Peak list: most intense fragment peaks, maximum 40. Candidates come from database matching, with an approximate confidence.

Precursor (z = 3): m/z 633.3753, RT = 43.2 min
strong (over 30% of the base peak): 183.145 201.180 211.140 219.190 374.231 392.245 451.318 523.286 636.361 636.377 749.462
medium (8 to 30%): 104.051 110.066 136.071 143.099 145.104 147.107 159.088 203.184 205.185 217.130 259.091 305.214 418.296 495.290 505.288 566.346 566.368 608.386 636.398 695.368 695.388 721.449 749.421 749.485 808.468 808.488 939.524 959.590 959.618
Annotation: 451.318 (y1), 566.346 (y2), 695.388 (y3), 808.468 (y4), 939.524 (y5), 392.245 (b1), 523.286 (b2), 636.377 (b3), 749.462 (b4), 959.590 (b6), 495.290 (a2), 608.386 (a3), 104.051 (immonium M), 305.214 (cleaved tag)
Candidate: [iTRAQ8plex]-SMLLPLMIEDK[iTRAQ8plex]
ID confidence: 99%
Alternatives: none
PTMs: an iTRAQ 8-plex tag on the N-terminus and an iTRAQ 8-plex tag on K11 | Formula: C71[13C]14H148N18[15N]2O23S2 | Intensity explained: 50% | Backbone bonds with an ion: 9 of 10 | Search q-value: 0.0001 | Protein's organism: Arachis hypogaea | Observed mass: 1897.104 Da | Order taken from the database: P5-L6

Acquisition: Derived from Arachis hypogaea. Sample details: run type: fraction series; material: shell; extract: high-pH reversed-phase peptide fraction; itraq channels: mixed treatment conditions. Proteins were subjected to digestion with trypsin. The experiment used TripleTOF 5600 as its mass spectrometer.